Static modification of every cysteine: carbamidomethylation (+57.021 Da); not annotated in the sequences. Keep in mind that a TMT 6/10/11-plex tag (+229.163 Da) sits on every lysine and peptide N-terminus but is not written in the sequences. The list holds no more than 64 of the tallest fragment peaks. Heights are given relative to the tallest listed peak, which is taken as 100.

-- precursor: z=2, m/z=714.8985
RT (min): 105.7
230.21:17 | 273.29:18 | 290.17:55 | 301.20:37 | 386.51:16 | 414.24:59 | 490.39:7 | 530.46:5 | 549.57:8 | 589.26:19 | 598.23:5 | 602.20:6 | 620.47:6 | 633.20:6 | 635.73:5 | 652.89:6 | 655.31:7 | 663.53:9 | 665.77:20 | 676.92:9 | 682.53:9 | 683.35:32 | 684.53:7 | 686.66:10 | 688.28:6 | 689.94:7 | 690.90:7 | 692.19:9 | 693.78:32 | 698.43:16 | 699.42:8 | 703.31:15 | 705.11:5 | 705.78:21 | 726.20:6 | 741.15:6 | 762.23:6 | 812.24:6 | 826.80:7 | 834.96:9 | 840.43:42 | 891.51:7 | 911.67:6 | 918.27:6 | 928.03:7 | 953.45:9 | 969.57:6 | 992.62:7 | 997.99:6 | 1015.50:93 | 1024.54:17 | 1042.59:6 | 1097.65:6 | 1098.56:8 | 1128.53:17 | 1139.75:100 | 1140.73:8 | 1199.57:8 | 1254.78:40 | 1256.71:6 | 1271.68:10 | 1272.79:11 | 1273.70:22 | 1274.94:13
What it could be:
- ALPSLELADDR (99%)
Theoretical neutral mass: 1427.7823 Da | Precursor mass error: +0.1 ppm | Matched intensity: 54% | Backbone bonds with an ion: 8 of 10 | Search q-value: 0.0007 | Protein's organism: Paratrimastix pyriformis | Measured neutral mass: 1427.782 Da | Stretches of unproven order: P3-S4, L5-E6
Annotation:
  290.17 y2
  589.26 y5
  1015.50 y9
  1128.53 y10
  301.20 b1
  414.24 b2
  598.23 b4
  840.43 b6
  953.45 b7
  1024.54 b8
  1139.75 b9
  1254.78 b10
  273.29 a1
  705.78 prec-H2O 2+
  1140.73 b9 isotope

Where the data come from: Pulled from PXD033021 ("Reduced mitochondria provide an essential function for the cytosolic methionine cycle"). Source organism: Paratrimastix pyriformis. Recorded for this sample: material: cells; tmt channels: differential centrifugation subcellular fractions (LOPIT). Proteins were subjected to digestion with trypsin. MS2 spectra: CID, acquired on Orbitrap Fusion. Fragments were measured at unit resolution, so match them within 0.5 m/z.